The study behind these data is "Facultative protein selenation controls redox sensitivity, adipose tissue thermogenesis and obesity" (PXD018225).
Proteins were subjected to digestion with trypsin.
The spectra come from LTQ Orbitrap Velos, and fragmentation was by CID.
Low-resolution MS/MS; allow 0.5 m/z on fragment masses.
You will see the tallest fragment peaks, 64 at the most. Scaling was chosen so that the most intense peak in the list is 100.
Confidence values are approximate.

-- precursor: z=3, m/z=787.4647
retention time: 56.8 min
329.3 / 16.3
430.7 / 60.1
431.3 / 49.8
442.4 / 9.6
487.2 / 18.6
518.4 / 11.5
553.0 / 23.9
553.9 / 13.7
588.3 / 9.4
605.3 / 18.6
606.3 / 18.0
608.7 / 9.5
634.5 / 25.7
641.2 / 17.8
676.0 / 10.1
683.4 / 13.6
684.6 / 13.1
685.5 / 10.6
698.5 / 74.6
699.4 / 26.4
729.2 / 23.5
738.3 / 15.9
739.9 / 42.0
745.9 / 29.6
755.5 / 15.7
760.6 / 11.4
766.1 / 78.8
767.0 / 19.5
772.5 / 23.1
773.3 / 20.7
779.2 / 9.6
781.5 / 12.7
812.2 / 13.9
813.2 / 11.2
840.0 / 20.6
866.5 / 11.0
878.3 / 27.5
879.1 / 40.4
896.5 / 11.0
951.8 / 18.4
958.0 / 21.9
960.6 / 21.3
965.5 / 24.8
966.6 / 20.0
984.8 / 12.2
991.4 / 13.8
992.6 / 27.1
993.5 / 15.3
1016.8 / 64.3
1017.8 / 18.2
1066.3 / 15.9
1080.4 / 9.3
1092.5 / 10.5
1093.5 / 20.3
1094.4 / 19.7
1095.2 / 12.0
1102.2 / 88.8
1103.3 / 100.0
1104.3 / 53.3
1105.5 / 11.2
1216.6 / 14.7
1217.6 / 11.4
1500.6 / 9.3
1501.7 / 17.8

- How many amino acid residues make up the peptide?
  Residues: 17.

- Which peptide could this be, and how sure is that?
    (tmt)-VIQIVINRDDVQGYAAK(tmt) (secure)

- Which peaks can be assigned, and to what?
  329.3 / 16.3 [b1]
430.7 / 60.1 [?]
431.3 / 49.8 [?]
442.4 / 9.6 [b2]
487.2 / 18.6 [?]
518.4 / 11.5 [y3]
553.0 / 23.9 [?]
553.9 / 13.7 [?]
588.3 / 9.4 [?]
605.3 / 18.6 [?]
606.3 / 18.0 [?]
608.7 / 9.5 [?]
634.5 / 25.7 [?]
641.2 / 17.8 [b9^2]
676.0 / 10.1 [?]
683.4 / 13.6 [b4]
684.6 / 13.1 [?]
685.5 / 10.6 [?]
698.5 / 74.6 [b10^2]
699.4 / 26.4 [?]
729.2 / 23.5 [?]
738.3 / 15.9 [y5]
739.9 / 42.0 [?]
745.9 / 29.6 [?]
755.5 / 15.7 [?]
760.6 / 11.4 [?]
766.1 / 78.8 [?]
767.0 / 19.5 [?]
772.5 / 23.1 [?]
773.3 / 20.7 [?]
779.2 / 9.6 [?]
781.5 / 12.7 [?]
812.2 / 13.9 [b12^2]
813.2 / 11.2 [?]
840.0 / 20.6 [?]
866.5 / 11.0 [y6]
878.3 / 27.5 [?]
879.1 / 40.4 [?]
896.5 / 11.0 [y14^2]
951.8 / 18.4 [?]
958.0 / 21.9 [b15^2]
960.6 / 21.3 [?]
965.5 / 24.8 [y7]
966.6 / 20.0 [?]
984.8 / 12.2 [?]
991.4 / 13.8 [?]
992.6 / 27.1 [b7-NH3]
993.5 / 15.3 [b7-NH3+i]
1016.8 / 64.3 [y16^2]
1017.8 / 18.2 [?]
1066.3 / 15.9 [?]
1080.4 / 9.3 [y8]
1092.5 / 10.5 [?]
1093.5 / 20.3 [?]
1094.4 / 19.7 [?]
1095.2 / 12.0 [?]
1102.2 / 88.8 [?]
1103.3 / 100.0 [?]
1104.3 / 53.3 [?]
1105.5 / 11.2 [?]
1216.6 / 14.7 [?]
1217.6 / 11.4 [?]
1500.6 / 9.3 [?]
1501.7 / 17.8 [?]